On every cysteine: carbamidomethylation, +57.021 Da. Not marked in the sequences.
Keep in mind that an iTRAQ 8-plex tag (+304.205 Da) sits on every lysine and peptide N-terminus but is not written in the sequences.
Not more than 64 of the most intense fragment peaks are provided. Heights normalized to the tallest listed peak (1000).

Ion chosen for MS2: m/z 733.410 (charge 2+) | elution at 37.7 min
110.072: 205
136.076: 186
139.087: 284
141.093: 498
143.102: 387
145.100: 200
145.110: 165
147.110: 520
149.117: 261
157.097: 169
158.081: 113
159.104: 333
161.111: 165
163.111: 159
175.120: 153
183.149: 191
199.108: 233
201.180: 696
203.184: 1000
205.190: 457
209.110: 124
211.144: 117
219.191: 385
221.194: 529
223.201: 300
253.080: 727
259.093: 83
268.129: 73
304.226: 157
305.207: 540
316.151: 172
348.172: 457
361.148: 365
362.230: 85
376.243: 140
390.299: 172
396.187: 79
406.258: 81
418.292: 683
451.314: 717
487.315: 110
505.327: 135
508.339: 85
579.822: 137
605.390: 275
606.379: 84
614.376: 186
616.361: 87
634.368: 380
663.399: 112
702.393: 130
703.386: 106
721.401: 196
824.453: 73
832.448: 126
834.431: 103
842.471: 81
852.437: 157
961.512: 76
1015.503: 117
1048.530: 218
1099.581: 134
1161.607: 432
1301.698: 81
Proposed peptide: ISESMYK (prob. 99%)
Modifications: only the fixed ones; Calculated mass: 1464.8108 Da; Share of listed intensity explained: 24%; Observed mass: 1464.805 Da; Order not shown by the fragments: none
Assigned peaks: 451.314 is y1, 418.292 is b1, 634.368 is b3, 1048.530 is y6, 721.401 is b4, 136.076 is immonium Y, 614.376 is y2, 390.299 is a1, 852.437 is b5, 505.327 is b2, 832.448 is y4, 1015.503 is b6, 487.315 is b2-H2O, 703.386 is b4-H2O, 834.431 is b5-H2O, 616.361 is b3-H2O, 606.379 is a3

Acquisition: Sample species: Sus scrofa domesticus. The sample: run type: fraction series; strain: Duroc x Landrace x Large White crossbred; material: longissimus dorsi skeletal muscle; multiplexed diets: control (1.31% lysine), lysine deficiency (0.83% lysine), lysine rescue, pooled reference; fraction: 12. Proteins were proteolysed with trypsin. The mass spectrometer used was Orbitrap Fusion, with HCD as the fragmentation method.